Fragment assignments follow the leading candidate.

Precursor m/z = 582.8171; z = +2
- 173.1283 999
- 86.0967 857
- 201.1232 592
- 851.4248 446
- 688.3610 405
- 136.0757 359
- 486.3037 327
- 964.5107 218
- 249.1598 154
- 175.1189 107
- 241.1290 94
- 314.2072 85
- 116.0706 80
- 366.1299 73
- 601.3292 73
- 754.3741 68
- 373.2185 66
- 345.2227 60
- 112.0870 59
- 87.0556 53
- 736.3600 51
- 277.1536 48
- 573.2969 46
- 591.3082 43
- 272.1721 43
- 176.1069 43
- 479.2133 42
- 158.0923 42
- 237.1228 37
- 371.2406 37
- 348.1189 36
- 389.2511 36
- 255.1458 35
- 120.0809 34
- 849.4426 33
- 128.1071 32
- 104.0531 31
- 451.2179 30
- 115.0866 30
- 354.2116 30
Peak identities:
86.0967	immonium L/I
112.0870	immonium R-NH3
116.0706	y1
136.0757	immonium Y
173.1283	a2
201.1232	b2
249.1598	int LY-CO
255.1458	y2-NH3
272.1721	y2
277.1536	int LY
314.2072	b3
348.1189	int YSD-H2O
366.1299	int YSD
371.2406	int ITR
373.2185	y3
479.2133	int LYSD
486.3037	y4
601.3292	y5
688.3610	y6
851.4248	y7
964.5107	y8
Top hit: SLLYSDITRP, probability 99%
PTMs: none | Elemental formula: C52H85N13O17 | Theoretical neutral mass: 1163.6186 Da | Error: +0.9 ppm | Share of listed intensity explained: 85% | Cleavages seen: 8 of 9 | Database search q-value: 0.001 | Observed mass: 1163.620 Da | Peptide ends: one end was not made by the enzyme | Residues whose order the peaks leave open: S1-L2

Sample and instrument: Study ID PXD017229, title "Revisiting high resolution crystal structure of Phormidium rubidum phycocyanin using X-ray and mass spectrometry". Material from Phormidium rubidum A09DM was analysed. Conditions of this sample: strain: A09DM; material: purified phycocyanin; extract: Trypsin/Lys-C digest. The enzyme used for digestion was trypsin. The spectra were recorded on Q Exactive.